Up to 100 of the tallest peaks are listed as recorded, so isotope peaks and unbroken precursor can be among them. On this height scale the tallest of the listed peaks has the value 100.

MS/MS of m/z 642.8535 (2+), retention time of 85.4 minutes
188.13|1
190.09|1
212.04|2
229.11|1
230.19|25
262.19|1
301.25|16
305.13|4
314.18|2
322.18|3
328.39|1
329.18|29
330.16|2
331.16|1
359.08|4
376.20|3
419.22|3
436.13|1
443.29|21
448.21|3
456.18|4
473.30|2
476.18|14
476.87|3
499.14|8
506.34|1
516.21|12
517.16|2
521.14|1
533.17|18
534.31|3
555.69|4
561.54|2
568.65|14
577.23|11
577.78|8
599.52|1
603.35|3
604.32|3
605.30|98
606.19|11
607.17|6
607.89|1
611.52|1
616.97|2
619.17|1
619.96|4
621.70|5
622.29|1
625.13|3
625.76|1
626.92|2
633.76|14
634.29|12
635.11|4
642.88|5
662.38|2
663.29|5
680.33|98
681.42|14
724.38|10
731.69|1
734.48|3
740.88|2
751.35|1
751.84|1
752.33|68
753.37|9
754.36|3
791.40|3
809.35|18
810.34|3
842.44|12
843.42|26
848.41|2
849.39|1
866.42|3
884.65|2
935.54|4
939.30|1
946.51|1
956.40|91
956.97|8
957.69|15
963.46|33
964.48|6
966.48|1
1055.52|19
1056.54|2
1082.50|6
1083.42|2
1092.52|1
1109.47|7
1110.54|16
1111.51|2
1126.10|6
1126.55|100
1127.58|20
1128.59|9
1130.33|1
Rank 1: (+229.16)-VFEFPNFR [high]
Formula: C60[13C]4H90N13[15N]O14
Intensity explained: 60%
Bonds covered: 6 of 7
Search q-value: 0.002
Organism: Escherichia coli
Observed mass: 1283.692 Da
Cleavage: one end was not made by the enzyme
Residues the ladder does not order: P5-N6
Annotation: a1 = 301.25; y2-17 = 305.13; y2 = 322.18; b1 = 329.18; y3-17 = 419.22; a2 = 448.21; b2 = 476.18; y4-17 = 516.21; y4-17 isotope = 517.16; y4 = 533.17; y4 isotope = 534.31; a3 = 577.23; b3 = 605.30; b3 isotope = 606.19; parent-18(2+) = 633.76; y5-17 = 663.29; y5 = 680.33; y5 isotope = 681.42; a4 = 724.38; b4-18 = 734.48; b4 = 752.33; b4 isotope = 753.37; y6-18 = 791.40; y6 = 809.35; y6 isotope = 810.34; a6 = 935.54; y7 = 956.40; b6 = 963.46; b6 isotope = 964.48; a7 = 1082.50; b7 = 1110.54; b7 isotope = 1111.51

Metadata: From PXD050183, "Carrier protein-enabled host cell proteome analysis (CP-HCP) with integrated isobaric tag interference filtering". This one is from Escherichia coli. Recorded for this sample: strain: DH5-alpha; material: cell lysate digest; medium: LB broth. Enzyme: trypsin. Fragmentation by CID; spectra measured on Orbitrap Fusion. Fragment tolerance: 0.5 m/z.